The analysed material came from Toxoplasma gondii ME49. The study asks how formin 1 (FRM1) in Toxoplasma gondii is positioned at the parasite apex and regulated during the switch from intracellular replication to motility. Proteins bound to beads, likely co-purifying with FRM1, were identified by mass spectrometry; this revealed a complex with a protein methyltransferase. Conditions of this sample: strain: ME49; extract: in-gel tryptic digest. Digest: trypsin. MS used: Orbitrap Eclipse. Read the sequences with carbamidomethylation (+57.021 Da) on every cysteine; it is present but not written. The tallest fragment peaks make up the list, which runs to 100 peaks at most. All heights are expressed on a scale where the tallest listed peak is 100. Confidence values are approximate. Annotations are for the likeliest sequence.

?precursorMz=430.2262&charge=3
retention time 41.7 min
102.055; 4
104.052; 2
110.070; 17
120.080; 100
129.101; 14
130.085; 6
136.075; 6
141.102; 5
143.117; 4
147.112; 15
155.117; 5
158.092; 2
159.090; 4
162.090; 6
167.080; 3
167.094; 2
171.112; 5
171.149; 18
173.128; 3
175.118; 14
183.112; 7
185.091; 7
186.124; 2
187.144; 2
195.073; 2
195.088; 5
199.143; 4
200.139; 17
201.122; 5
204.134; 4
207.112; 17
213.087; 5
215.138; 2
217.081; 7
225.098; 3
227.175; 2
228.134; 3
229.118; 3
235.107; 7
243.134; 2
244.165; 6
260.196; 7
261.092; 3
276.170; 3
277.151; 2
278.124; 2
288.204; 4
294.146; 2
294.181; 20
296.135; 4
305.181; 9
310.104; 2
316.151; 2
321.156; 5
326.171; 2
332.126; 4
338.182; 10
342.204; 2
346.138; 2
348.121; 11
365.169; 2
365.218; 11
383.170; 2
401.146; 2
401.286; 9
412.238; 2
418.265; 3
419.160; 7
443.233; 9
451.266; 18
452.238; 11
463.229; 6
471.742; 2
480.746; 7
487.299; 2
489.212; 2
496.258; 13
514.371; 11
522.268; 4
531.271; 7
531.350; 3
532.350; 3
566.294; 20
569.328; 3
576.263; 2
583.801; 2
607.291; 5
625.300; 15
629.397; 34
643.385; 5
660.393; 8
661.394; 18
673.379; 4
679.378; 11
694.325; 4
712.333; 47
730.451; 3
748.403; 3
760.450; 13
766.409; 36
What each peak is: immonium H (110.070), immonium Y (136.075), y1-NH3 (158.092), y1 (175.118), a2 (200.139), b2 (228.134), int TGH-H2O (278.124), int TGH (296.135), int SID (316.151), y2-NH3 (321.156), y2 (338.182), int IDL (342.204), int TGHS (383.170), y7-H2O^2+ (443.233), y3 (451.266), y7^2+ (452.238), y8-H2O^2+ (471.742), y8^2+ (480.746), y9-H2O^2+ (522.268), y9^2+ (531.271), y4 (566.294), y5 (679.378), y6-H2O (748.403), y6 (766.409)
Putative peptide: NLTGHSIDLYR
Reliability: 0.99
Could also be: none in contention
PTMs: none
Elemental formula: C56H89N17O18
Theoretical neutral mass: 1287.6571 Da
Precursor error: -0.3 ppm
Matched intensity: 26%
Bonds covered: 9 of 10
Species: Toxoplasma gondii
Precursor neutral mass: 1287.657 Da
Probably co-isolated: VVELLTGK (2+), giving y1 (147.112), b2 (199.143), y2 (204.134), y3 (305.181), y4 (418.265), y5 (531.350), y6 (660.393)